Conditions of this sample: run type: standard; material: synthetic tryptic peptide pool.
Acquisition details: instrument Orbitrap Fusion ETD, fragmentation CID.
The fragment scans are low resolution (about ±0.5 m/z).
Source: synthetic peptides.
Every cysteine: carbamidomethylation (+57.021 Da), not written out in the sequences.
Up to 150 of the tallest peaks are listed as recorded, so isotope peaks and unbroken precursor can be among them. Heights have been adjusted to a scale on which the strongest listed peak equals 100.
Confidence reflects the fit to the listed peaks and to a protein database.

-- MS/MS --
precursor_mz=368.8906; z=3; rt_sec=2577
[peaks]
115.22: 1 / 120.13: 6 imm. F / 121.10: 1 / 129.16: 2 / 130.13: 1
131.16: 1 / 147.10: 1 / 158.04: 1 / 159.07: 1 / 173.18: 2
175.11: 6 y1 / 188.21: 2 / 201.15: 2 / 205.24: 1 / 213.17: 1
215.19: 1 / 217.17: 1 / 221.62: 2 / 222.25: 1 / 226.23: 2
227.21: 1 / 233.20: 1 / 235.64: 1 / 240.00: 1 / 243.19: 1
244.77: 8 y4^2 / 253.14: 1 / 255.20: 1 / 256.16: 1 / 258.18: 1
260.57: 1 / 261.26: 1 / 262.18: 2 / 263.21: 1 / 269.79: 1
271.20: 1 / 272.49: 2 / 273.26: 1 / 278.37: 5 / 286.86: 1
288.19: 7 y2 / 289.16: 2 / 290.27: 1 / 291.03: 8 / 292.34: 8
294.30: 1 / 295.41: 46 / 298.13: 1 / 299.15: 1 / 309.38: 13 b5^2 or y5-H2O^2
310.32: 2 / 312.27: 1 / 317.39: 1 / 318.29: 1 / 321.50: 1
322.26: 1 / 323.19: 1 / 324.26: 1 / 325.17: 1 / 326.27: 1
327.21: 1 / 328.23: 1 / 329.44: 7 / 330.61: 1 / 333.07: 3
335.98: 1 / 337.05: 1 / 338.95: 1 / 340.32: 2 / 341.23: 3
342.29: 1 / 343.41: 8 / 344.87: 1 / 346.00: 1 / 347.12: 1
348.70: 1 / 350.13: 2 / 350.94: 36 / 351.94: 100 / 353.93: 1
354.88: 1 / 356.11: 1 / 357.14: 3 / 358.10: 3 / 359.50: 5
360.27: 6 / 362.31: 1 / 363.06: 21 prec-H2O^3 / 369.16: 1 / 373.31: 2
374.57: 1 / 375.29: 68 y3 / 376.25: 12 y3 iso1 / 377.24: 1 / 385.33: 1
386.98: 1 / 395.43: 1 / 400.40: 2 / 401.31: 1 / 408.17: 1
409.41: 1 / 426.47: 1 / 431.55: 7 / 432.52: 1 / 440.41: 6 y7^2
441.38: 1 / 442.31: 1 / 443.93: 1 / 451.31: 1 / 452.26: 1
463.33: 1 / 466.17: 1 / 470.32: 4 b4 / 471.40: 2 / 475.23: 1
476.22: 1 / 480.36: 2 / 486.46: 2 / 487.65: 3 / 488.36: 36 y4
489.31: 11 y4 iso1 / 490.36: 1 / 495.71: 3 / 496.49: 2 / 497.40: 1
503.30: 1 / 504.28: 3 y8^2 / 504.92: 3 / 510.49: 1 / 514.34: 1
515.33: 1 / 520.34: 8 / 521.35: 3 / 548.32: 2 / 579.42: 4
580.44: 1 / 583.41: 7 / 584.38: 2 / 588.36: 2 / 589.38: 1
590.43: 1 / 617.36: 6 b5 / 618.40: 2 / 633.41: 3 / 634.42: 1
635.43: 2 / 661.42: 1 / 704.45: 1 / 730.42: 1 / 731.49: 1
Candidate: PKFPFLSIR
Chance of being right: 99%
Mods: none; Elemental formula: C55H85N13O11; Error: +0.7 ppm; Matched intensity: 34%; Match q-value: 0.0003; Measured neutral mass: 1103.650 Da